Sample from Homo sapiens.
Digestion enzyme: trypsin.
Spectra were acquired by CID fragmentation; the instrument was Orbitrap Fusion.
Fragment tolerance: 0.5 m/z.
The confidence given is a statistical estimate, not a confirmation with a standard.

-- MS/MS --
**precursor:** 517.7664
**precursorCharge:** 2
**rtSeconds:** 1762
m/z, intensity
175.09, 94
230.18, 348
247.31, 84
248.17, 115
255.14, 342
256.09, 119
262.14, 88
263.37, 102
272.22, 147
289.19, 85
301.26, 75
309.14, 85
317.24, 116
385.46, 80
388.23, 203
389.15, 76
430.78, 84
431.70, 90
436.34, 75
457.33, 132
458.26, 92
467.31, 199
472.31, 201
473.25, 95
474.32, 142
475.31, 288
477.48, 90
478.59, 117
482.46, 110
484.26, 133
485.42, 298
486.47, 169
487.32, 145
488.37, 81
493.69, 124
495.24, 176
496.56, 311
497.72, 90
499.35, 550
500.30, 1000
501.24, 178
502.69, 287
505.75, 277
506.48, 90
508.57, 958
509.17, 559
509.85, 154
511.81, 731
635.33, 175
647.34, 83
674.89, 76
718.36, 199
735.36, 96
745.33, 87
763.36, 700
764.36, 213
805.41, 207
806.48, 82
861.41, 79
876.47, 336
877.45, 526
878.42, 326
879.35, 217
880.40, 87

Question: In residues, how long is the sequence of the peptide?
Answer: 7 amino acid residues.

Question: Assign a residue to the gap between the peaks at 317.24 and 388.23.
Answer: For a gap of 70.99, the match is alanine (A), with residue mass 71.04.

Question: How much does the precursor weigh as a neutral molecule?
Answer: It is 1033.518 Da, since (m/z − 1.00728) × 2 gives that value.

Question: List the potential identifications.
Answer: [+229.1629]-SASC[+57.0215]QPR 0.99

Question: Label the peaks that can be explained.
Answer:
175.09	y1
272.22	y2
289.19	a1
317.24	b1
388.23	b2
389.15	b2 isotope
457.33	b3-H2O
475.31	b3
508.57	p-H2O++
635.33	b4
647.34	y5
718.36	y6
745.33	b5-H2O
763.36	b5
764.36	b5 isotope